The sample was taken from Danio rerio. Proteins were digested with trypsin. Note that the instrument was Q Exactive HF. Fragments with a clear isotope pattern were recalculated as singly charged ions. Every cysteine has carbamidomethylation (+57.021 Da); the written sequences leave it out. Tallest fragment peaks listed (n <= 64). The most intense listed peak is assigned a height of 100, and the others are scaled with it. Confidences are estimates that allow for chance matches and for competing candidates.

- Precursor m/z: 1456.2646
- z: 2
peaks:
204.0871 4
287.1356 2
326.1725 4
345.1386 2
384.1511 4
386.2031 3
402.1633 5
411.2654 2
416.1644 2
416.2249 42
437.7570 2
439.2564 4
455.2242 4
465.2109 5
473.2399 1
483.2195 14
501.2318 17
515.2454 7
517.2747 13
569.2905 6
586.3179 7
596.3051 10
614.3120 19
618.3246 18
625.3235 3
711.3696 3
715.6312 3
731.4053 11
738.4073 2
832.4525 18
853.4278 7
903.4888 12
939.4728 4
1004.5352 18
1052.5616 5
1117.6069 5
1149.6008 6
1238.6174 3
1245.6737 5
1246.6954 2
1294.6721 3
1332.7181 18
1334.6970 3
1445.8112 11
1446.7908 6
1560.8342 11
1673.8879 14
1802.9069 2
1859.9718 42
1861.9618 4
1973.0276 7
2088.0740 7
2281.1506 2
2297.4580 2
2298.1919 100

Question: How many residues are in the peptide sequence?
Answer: Residues: 29.

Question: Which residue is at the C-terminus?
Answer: That is arginine (R).

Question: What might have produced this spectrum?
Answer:
* VGSAADIPLDIGELDLSQLTATLTTPSGR, probability 99%

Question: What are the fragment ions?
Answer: 2298.1919 y22; 416.2249 y4; 1859.9718 y18; 614.3120 b7; 618.3246 y6; 1004.5352 y10; 1332.7181 y13; 832.4525 y8; 501.2318 b6; 483.2195 b6-H2O; 1673.8879 y16; 517.2747 y5; 903.4888 y9; 1560.8342 y15; 731.4053 y7; 1445.8112 y14; 596.3051 b7-H2O; 586.3179 a7; 1973.0276 y19; 2088.0740 y20; 1149.6008 y22 2+; 1245.6737 y12; 1052.5616 b11; 1117.6069 y11; 326.1725 DIP internal; 939.4728 b10; 439.2564 DIPL internal; 1334.6970 y26 2+; 711.3696 b8; 386.2031 b5; 1238.6174 b13; 287.1356 GSAA internal; 345.1386 SAAD internal; 2281.1506 y22-NH3

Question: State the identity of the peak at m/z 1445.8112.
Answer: At m/z 1445.8112: y14, corresponding to the last 14 residues (LSQLTATLTTPSGR), charge 1+.

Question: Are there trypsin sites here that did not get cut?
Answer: Missed cleavages: none.